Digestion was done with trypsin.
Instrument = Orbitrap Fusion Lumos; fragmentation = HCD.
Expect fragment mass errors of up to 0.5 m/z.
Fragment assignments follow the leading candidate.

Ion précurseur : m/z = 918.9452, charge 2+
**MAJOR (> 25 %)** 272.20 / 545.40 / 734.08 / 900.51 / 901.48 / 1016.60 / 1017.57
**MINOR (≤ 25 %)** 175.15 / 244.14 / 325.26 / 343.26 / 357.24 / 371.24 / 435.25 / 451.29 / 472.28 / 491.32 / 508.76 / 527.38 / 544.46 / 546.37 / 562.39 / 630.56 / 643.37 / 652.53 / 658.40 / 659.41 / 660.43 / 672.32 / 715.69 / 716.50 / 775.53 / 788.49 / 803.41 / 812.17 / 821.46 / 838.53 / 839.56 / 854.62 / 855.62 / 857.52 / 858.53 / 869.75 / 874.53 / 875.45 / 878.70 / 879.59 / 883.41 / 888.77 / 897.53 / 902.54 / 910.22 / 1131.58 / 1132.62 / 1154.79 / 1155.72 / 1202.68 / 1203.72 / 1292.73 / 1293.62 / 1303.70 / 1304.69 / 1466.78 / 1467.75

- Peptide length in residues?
  Number of residues: 17.

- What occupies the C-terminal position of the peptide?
  R, arginine.

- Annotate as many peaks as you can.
  175.15 -> y1 +R; 545.40 -> y5; 660.43 -> y6 +D; 788.49 -> y7 +K; 1016.60 -> y9 +PM; 508.76 -> y9++; 1131.58 -> y10 +D; 1202.68 -> y11 +A; 1303.70 -> y12 +T; 652.53 -> y12++; 1466.78 -> y13 +Y; 734.08 -> y13++; 812.17 -> y15++ +GV; 869.75 -> y16++ +D; 272.20 -> b3 +VDG; 371.24 -> b4 +V; 821.46 -> b8; 1292.73 -> b12; 527.38 -> y5-H2O; 451.29 -> y8-H2O++; 803.41 -> b8-H2O; 900.51 -> b9-H2O; 244.14 -> a3; 343.26 -> a4; 910.22 -> precursor-H2O++; 546.37 -> y5 M+1; 1017.57 -> y9 M+1; 1132.62 -> y10 M+1; 1203.72 -> y11 M+1; 1293.62 -> b12 M+1; 1304.69 -> y12 M+1; 1467.75 -> y13 M+1

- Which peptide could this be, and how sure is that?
  VDGVYTADPMKDPTATR
Match probability: 99%

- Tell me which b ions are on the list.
  b3, b4, b8 and b12.

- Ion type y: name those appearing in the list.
  y1, y5, y6, y7, y9, y10, y11, y12, y13, y15 and y16.